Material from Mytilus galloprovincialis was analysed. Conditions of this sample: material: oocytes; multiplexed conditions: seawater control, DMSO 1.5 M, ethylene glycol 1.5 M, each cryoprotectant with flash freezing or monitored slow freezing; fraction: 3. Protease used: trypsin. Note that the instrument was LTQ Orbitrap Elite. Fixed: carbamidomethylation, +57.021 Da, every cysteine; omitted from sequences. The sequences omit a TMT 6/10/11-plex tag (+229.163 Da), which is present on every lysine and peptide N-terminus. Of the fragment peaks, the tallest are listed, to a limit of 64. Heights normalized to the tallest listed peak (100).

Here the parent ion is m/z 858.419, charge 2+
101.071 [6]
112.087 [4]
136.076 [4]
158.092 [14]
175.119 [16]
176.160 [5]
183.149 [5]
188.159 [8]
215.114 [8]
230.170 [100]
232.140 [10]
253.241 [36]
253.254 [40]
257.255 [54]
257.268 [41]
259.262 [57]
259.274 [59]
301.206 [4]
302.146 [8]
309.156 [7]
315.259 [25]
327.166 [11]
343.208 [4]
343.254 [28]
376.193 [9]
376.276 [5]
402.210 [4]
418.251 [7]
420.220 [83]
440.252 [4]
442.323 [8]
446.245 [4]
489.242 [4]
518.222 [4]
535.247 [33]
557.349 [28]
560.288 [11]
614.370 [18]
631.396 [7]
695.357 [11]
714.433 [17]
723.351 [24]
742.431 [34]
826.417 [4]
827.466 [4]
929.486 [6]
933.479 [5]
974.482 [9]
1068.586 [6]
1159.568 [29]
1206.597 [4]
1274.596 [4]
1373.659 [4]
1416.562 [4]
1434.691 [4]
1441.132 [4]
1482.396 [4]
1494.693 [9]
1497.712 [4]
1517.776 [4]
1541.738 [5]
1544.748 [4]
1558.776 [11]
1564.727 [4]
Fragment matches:
| m/z | ion |
|---|---|
| 175.119 | y1 |
| 446.245 | b2 |
| 560.288 | b4 |
| 723.351 | b5 |
| 158.092 | y1-NH3 |
| 929.486 | y8-CH4SO |
| 1206.597 | y11-CH4SO |
| 418.251 | a2 |
| 695.357 | a5 |
| 826.417 | parent-CH4SO(2+) |
| 101.071 | imm Q |
| 112.087 | imm R-NH3 |
| 136.076 | imm Y |
| 230.170 | intact tag |
Proposed peptide: SEGGYPIQTM(+15.99)TMR
Estimated confidence: medium
Not ruled out: SEGGYPIQTMTM(+15.99)R (very low)
Protein match: Blast:Synaptogenesis protein syg-2 (MGAL_10B094531, A0A8B6EGX5)
Location: 138-150